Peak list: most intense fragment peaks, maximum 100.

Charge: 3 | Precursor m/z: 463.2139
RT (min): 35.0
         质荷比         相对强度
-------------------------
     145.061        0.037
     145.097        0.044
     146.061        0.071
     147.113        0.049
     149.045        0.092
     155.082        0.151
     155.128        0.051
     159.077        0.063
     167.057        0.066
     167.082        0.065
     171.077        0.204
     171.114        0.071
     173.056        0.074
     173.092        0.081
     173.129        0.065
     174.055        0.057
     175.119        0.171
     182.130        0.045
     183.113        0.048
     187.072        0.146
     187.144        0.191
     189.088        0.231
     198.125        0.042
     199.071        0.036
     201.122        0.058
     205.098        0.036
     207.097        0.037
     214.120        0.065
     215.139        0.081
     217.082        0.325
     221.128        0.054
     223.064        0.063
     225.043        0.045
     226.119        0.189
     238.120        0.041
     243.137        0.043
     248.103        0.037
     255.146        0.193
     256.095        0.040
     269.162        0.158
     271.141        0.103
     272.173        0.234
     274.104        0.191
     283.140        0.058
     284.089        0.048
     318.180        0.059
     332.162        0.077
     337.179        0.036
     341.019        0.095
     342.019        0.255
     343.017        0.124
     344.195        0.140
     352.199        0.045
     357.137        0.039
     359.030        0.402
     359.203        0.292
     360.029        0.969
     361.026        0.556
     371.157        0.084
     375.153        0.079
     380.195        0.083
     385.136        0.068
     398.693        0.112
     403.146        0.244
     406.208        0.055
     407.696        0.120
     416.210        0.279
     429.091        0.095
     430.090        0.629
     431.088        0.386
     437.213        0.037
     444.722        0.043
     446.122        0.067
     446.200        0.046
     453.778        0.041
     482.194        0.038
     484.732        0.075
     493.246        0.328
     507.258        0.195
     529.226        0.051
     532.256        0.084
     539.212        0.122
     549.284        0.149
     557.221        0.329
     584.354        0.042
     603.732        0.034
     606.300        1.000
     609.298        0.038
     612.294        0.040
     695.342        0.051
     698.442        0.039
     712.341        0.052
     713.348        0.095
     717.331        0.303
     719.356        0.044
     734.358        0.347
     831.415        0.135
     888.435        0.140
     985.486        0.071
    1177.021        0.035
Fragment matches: y1 +R at 175.119, y2 +P at 272.173, y3 +S at 359.203, y4 +W[Trp->Kynurenin] at 549.284, y5 +G at 606.300, y6 +Q at 734.358, y7 +P at 831.415, y7 2+ at 416.210, y8 +G at 888.435, y8 2+ at 444.722, y9 +P at 985.486, y9 2+ at 493.246, b2 +TD at 217.082, b3 +G at 274.104, b4 +E at 403.146, b6 +PG at 557.221, y2-NH3 at 255.146, y4-NH3 at 532.256, y6-NH3 at 717.331, y7-NH3 2+ at 407.696, y9-NH3 2+ at 484.732, b2-H2O at 199.071, b3-H2O at 256.095, b4-H2O at 385.136, b5-H2O at 482.194, b6-H2O at 539.212, a2 at 189.088, a4 at 375.153, a6 at 529.226, internal DG-CO at 145.061, internal PG at 155.082, internal GE-CO at 159.077, internal DG at 173.056, internal GE at 187.072, internal PQ-CO at 198.125, internal PQ at 226.119, internal GW[Trp->Kynurenin] at 248.103, internal GPQ at 283.140, internal PGPQ at 380.195, internal PGPQG at 437.213
Proposed peptides: {"TDGEPGPQGW[Trp->Kynurenin]SPR": "90%"}
PTMs: oxidation to kynurenine on W10; Mass error: +2.5 ppm; Cleavages seen: 11 of 12; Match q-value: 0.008; Taxon: Homo sapiens; Measured neutral mass: 1386.620 Da

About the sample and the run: The sample was sourced from Homo sapiens. Experimental condition: strain: HAP1; material: cells; dose: 5 µM; time: 4 hours; extract: diGly (ubiquitin remnant) peptide enrichment. The sample was digested using trypsin. Mass spectrometer Q Exactive Plus, fragmentation HCD.